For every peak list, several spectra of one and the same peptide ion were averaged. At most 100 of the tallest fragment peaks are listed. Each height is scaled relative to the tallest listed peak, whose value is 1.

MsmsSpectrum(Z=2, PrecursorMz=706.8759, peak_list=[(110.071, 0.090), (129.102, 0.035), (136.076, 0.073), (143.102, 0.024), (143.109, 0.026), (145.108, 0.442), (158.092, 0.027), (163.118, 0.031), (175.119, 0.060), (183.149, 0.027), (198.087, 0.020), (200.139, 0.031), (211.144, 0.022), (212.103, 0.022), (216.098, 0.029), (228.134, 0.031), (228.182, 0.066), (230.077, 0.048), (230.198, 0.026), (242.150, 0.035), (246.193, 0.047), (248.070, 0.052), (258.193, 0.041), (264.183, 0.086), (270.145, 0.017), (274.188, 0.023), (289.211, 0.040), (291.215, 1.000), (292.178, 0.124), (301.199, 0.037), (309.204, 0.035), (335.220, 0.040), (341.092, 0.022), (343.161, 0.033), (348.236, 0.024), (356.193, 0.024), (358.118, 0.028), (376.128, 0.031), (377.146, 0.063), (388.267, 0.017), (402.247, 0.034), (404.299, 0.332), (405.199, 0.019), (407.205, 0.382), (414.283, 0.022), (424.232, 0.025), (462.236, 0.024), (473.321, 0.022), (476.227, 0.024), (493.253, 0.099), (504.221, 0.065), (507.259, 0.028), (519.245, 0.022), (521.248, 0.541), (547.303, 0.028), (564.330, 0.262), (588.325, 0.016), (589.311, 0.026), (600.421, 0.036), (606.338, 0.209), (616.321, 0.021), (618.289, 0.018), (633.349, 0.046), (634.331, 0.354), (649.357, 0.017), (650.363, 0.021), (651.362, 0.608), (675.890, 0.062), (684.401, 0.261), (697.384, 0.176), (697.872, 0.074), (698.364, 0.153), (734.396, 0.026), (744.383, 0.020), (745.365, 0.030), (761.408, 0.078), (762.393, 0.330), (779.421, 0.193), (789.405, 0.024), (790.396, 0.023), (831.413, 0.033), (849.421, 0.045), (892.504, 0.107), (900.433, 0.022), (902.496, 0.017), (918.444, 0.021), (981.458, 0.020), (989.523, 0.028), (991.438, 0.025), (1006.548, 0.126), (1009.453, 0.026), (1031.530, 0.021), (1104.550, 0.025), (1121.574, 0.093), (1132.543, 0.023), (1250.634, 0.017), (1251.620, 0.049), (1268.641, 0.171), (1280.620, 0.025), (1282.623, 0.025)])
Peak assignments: 291.215 = y1 +K(itraq4); 404.299 = y2 +I; 564.330 = y3 +C(cam); 651.362 = y4 +S; 779.421 = y5 +Q; 892.504 = y6 +L; 1006.548 = y7 +N; 1121.574 = y8 +D; 292.178 = b1 +(itraq4)-F; 407.205 = b2 +D; 521.248 = b3 +N; 634.331 = b4 +L; 762.393 = b5 +Q; 849.421 = b6 +S; 1009.453 = b7 +C(cam); 274.188 = y1-NH3; 547.303 = y3-NH3; 633.349 = y4-H2O; 761.408 = y5-H2O; 989.523 = y7-NH3; 504.221 = b3-NH3; 616.321 = b4-H2O; 744.383 = b5-H2O; 745.365 = b5-NH3; 831.413 = b6-H2O; 991.438 = b7-H2O; 264.183 = a1; 493.253 = a3; 606.338 = a4; 734.396 = a5; 981.458 = a7; 697.872 = precursor-H2O^2+; 698.364 = precursor-NH3^2+; 198.087 = internal QS-H2O; 200.139 = internal NL-CO; 216.098 = internal QS; 228.134 = internal NL; 230.077 = internal DN; 242.150 = internal LQ; 248.070 = internal SC(cam); 343.161 = internal DNL; 356.193 = internal NLQ; 358.118 = internal QSC(cam)-H2O; 376.128 = internal QSC(cam); 145.108 = intact tag
Leading candidate: (itraq4)-FDNLQSC(cam)IK(itraq4), 99%
Modified residues: an iTRAQ 4-plex tag on the N-terminus, carbamidomethylation on C7 and an iTRAQ 4-plex tag on K9; Formula: C56[13C]6H101N15[15N]2O18S; Monoisotopic mass: 1411.7373 Da; Cleavages seen: 8 of 8

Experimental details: Source species: Plasmodium falciparum. Method used for fragmentation: HCD.